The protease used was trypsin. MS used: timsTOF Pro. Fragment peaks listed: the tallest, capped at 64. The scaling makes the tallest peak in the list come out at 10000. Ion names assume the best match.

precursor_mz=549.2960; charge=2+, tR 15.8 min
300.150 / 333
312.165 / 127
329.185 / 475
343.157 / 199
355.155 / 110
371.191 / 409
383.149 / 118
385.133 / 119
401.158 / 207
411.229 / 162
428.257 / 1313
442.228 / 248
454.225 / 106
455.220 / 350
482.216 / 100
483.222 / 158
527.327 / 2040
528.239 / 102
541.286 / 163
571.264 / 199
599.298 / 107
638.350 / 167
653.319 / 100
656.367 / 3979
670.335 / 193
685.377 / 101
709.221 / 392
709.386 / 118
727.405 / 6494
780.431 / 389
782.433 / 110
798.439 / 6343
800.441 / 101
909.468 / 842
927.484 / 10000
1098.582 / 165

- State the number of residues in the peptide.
  A total of 11 residues.

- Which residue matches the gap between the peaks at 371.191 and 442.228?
  The gap equals 71.037 and corresponds to alanine (A), which has a residue mass of 71.037.

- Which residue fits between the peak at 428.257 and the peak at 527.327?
  Between the peaks lies a gap of 99.070, matching valine (V), for which the residue mass is 99.068.

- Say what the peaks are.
  y3 329.185, y4 428.257, y5 527.327, y6 656.367, y7 727.405, y8 798.439, y9 927.484, b3 300.150, b4 371.191, b5 442.228, b6 571.264, b7 670.335, y3-NH3 312.165, y4-NH3 411.229, y6-H2O 638.350, y7-H2O 709.386, y8-H2O 780.431, y9-H2O 909.468

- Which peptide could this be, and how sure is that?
  AVEAAEVVGPR (prob. 0.99)

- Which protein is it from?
  NADP-dependent oxidoreductase domain-containing protein (PDIGIT_LOCUS15023, A0A9W4XSD0), residues 313 to 323.

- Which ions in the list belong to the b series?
  b3, b4, b5, b6 and b7.